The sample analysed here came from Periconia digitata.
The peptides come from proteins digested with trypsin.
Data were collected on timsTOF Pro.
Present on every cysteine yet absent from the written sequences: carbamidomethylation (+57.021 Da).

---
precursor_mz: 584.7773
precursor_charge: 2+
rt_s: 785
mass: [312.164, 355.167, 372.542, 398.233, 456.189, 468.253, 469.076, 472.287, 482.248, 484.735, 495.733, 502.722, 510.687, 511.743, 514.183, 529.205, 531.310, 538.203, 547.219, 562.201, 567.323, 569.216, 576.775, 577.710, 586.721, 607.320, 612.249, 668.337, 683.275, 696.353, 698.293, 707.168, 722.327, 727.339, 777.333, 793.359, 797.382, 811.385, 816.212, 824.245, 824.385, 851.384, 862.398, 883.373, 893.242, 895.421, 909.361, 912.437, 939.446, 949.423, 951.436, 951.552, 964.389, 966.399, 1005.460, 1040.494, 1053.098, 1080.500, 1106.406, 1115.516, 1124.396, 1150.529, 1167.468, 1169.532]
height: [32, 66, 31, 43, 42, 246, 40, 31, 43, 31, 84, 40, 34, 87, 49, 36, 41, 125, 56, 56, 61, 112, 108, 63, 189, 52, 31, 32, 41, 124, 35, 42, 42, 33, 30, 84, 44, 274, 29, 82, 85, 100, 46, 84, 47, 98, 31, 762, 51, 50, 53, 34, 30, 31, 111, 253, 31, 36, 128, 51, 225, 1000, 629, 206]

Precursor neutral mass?
1167.540 Da, i.e. (m/z − 1.00728) × 2.

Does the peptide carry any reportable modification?
Negative.

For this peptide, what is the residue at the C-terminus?
The residue is alanine (A).

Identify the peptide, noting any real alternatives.
AGQTDEVLHQA [99%]

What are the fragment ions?
355.167	y3
468.253	y4
567.323	y5
696.353	y6
811.385	y7
912.437	y8
1040.494	y9
951.436	b9
895.421	y8-NH3
511.743	y9-H2O^2+
1080.500	y10-NH3
797.382	b8-NH3

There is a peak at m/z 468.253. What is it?
The peak at m/z 468.253 is y4: the last 4 residues (LHQA), charge 1+.

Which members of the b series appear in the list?
b9.